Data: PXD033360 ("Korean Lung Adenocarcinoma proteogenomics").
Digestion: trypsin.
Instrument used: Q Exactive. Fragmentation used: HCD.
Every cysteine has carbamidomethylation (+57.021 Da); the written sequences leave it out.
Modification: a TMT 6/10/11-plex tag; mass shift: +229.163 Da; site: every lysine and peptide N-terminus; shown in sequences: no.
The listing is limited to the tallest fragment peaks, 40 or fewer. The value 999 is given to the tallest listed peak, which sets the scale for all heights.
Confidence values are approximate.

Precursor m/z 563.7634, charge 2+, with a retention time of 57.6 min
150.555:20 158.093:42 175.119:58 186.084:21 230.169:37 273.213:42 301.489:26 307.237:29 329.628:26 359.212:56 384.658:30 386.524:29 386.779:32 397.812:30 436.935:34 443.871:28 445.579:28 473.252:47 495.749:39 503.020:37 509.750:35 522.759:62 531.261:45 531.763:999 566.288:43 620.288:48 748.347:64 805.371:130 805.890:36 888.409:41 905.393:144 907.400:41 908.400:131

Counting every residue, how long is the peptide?
7 residues long.

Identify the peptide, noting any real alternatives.
  ETCQGM(ox)R, probability 98%

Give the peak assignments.
p-64(2+) (531.76), b5 (805.37), b4 (748.35), y1 (175.12), b1 (359.21), b3 (620.29), y1-17 (158.09), b6-64 (888.41), cleaved tag (230.17), y6(2+) (384.66)

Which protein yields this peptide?
DNA-directed RNA polymerase II subunit RPB2 (POLR2B, P30876), residues 835 to 841.

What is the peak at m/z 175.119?
Identity of m/z 175.119: y1 - the last residue (R), charge 1+.

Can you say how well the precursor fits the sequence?
The deviation from the calculated m/z of 563.7628 is +1.1 ppm.

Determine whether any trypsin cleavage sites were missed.
It has none.